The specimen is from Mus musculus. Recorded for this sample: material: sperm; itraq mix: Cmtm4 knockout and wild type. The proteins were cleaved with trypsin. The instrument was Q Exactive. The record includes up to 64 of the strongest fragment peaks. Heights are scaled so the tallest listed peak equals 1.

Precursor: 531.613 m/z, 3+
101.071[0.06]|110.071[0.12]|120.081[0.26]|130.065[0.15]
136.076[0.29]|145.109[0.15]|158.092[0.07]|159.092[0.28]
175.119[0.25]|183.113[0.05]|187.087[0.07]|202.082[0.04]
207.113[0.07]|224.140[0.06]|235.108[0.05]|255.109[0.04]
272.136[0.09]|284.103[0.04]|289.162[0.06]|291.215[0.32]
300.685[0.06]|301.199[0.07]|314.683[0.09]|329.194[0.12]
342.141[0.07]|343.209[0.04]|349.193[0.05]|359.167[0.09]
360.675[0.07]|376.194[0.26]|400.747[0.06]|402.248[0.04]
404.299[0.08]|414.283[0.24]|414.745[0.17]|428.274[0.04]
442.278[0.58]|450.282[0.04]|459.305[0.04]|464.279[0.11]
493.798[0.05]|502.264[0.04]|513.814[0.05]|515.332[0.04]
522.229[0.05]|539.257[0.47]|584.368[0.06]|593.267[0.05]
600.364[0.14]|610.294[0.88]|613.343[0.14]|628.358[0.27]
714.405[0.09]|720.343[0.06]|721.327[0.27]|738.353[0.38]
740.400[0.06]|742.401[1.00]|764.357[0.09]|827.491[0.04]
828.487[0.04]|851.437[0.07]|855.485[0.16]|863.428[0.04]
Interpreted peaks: b5 = 742.40 | y5 = 610.29 | b3 = 442.28 | y4 = 539.26 | y6 = 738.35 | Y immonium = 136.08 | W immonium = 159.09 | b4 = 628.36 | y6-17 = 721.33 | y3 = 376.19 | y1 = 175.12 | a3 = 414.28 | b6 = 855.49 | cleaved tag = 145.11 | a4 = 600.36 | b2 = 329.19 | a5 = 714.41 | y2-17 = 272.14 | y3-17 = 359.17 | y6-18^2+ = 360.68 | y7 = 851.44 | a2 = 301.20 | y1-17 = 158.09 | int(AY-28) = 207.11 | Q immonium = 101.07 | y6-18 = 720.34 | y2 = 289.16 | y5-17 = 593.27 | int(AY) = 235.11 | y4-17 = 522.23 | a6 iso1 = 828.49 | a6 = 827.49 | int(SN) = 202.08
Suggested sequence: [iTRAQ4plex]-PSLWNLQAYSNR - near certain, 99%
PTMs: an iTRAQ 4-plex tag on the N-terminus
Chemical formula: C69[13C]3H109N20[15N]O20
Matched intensity: 72%
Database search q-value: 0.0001
Source protein: Testisin (Prss21, Q9JHJ7)
Location: 117-128
Precursor neutral mass: 1591.817 Da